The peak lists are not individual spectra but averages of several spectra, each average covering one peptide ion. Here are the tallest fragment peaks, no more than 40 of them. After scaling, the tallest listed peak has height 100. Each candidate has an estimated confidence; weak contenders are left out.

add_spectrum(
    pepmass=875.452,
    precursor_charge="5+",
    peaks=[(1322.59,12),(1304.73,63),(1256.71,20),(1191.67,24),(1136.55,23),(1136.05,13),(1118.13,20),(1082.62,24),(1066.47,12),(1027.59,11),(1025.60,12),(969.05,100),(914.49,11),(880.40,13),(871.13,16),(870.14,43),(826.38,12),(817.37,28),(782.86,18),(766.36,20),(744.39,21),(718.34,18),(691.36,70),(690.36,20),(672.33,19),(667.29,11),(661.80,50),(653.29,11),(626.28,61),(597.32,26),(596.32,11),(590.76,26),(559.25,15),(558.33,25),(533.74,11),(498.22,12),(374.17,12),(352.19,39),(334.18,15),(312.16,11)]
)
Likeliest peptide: HHQTYVNN[+0.9840]ANAALESLPEFAN[+0.9840]LPVEELITKLDQLPADKK
Estimated confidence: 0.75
Other possibilities: HHQTYVN[+0.9840]NANAALESLPEFAN[+0.9840]LPVEELITKLDQLPADKK (prob. 0.15)
Same sequence; the site is what is uncertain.
Taxon: Escherichia coli
Matched peaks (first sequence): {"374.17": "int. PEF", "498.22": "b8^2+", "533.74": "b9^2+", "558.33": "y5", "590.76": "b10^2+", "626.28": "b11^2+", "653.29": "b12-17^2+", "661.80": "b12^2+", "667.29": "b5", "718.34": "b13^2+", "766.36": "b6", "782.86": "b14^2+", "817.37": "b15-18^2+", "826.38": "b15^2+", "880.40": "b7", "914.49": "y8", "969.05": "y17^2+", "1025.60": "y18^2+", "1027.59": "y9", "1066.47": "b9", "1256.71": "y11", "1322.59": "b12"}

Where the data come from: This sample is of Escherichia coli origin. Peptides were fragmented with HCD.